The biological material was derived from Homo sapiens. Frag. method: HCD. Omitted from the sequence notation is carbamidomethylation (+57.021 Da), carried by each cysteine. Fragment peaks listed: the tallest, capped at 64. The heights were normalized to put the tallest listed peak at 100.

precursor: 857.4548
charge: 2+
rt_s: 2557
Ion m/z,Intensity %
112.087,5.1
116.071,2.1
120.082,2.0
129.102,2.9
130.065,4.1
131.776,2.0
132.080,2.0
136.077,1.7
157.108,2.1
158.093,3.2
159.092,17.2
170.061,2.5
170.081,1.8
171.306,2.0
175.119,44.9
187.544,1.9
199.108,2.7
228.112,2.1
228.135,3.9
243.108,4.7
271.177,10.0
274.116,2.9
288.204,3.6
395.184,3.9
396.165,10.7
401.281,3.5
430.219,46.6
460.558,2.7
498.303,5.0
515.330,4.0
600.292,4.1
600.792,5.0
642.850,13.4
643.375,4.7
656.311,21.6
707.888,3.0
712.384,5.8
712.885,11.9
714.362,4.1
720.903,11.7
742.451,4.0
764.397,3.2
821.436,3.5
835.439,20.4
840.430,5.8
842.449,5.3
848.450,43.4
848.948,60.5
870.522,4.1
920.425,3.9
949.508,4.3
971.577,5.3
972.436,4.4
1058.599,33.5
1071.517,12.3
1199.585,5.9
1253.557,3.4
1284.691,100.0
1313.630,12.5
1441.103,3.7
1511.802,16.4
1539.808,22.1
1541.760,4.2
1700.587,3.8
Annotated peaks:
- 175.119: y1 +R
- 288.204: y2 +L
- 401.281: y3 +I
- 515.330: y4 +N
- 742.451: y6 +VQ
- 870.522: y7 +Q
- 971.577: y8 +T
- 1058.599: y9 +S
- 1284.691: y11 +PE
- 642.850: y11^2+
- 720.903: y12^2+ +R
- 274.116: b2 +WS
- 430.219: b3 +R
- 656.311: b5 +PE
- 972.436: b8 +STQ
- 1071.517: b9 +V
- 1199.585: b10 +Q
- 600.292: b10^2+
- 1313.630: b11 +N
- 1539.808: b13 +IL
- 157.108: y1-18
- 158.093: y1-17
- 271.177: y2-17
- 498.303: y4-17
- 712.384: y12-17^2+
- 1511.802: a13
- 848.450: prec-18^2+
- 848.948: prec-17^2+
- 228.135: int QV
- 243.108: int QN
- 112.087: Imm-R-17
- 159.092: Imm-W
- 600.792: b10^2+ iso1
Best hit: WSRPESTQVQNILR
ID confidence: 0.99
Competing matches: -
PTMs: none
Precursor error: -0.4 ppm
Explained intensity: 80%
Bonds covered: 11 of 13
Species: Homo sapiens
Precursor neutral mass: 1712.895 Da
Residues the ladder does not order: W1-S2, P4-E5